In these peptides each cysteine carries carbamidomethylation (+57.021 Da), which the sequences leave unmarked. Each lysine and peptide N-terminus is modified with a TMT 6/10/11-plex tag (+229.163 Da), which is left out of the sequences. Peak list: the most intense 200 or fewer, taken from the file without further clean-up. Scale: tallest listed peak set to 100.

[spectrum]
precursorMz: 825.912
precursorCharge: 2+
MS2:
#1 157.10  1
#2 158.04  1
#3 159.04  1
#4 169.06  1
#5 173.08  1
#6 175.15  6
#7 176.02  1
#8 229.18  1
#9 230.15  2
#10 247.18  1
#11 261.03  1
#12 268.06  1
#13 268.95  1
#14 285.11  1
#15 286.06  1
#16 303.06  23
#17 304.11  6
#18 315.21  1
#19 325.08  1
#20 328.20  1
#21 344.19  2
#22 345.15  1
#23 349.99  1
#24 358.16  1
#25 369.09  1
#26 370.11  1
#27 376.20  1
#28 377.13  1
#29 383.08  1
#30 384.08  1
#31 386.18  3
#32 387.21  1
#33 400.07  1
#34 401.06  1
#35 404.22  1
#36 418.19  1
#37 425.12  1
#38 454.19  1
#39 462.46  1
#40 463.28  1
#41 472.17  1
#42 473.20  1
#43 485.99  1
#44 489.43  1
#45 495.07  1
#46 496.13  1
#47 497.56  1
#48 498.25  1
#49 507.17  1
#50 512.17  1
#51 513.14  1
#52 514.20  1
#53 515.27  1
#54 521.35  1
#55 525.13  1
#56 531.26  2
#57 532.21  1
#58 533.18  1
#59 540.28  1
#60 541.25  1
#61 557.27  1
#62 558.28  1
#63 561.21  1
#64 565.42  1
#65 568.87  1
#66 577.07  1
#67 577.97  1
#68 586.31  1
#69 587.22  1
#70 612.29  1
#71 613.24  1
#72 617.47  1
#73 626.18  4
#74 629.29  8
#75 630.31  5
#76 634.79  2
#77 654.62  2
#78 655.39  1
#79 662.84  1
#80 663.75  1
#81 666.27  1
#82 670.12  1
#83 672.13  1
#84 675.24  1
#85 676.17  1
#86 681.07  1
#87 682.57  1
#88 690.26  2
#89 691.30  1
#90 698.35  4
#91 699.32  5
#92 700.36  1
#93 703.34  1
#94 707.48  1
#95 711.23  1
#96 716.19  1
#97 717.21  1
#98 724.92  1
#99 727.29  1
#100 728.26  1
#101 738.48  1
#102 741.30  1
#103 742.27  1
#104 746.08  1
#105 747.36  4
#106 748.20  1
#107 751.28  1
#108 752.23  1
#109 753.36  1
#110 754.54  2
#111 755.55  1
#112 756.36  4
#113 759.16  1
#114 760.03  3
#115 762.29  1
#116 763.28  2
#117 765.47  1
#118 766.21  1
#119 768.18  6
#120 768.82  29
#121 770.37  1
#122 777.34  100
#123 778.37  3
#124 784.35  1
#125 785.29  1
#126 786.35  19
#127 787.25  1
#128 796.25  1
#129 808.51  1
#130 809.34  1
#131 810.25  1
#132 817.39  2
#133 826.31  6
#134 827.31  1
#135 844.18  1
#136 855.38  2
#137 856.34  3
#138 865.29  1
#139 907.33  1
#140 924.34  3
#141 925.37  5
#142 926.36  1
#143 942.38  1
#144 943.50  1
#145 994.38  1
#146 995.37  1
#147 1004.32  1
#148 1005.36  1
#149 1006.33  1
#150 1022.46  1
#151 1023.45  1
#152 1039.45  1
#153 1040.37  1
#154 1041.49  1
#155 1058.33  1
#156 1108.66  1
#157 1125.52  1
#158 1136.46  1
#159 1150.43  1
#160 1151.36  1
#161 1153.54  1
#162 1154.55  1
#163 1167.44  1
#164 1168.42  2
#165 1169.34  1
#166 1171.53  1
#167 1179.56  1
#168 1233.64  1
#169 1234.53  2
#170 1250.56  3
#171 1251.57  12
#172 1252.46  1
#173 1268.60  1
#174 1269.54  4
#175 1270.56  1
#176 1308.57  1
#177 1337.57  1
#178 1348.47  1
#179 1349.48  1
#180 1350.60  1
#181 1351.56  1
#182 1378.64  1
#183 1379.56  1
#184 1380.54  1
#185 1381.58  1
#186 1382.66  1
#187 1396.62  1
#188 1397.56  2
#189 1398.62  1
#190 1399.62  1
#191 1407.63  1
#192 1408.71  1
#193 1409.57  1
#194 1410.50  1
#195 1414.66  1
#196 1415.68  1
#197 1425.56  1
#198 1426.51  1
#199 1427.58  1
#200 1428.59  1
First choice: RQDS(ph)AGPVLDGAR
Posterior probability: 0.99
Other candidates: none
Formula: C62[13C]4H113N21[15N]O25P
Intensity explained: 40%
From protein: Cingulin-like protein 1 (CGNL1, Q0VF96)
Location: 280-292
Species: Homo sapiens
Stretches of unproven order: Q2-D3, A5-D10, G11-A12
Assigned peaks: 175.15: y1, 303.06: y3, 386.18: b1, 387.21: b1 iso1, 629.29: b3, 698.35: b4-H3PO4, 768.18: a4, 777.34: prec-H3PO4^2, 855.38: y9, 1250.56: b10-H3PO4

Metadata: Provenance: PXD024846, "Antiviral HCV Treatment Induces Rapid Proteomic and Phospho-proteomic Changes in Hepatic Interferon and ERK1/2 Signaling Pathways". Species: Homo sapiens. Analysis was carried out on Orbitrap Fusion. Fragment m/z values are accurate only to about 0.5.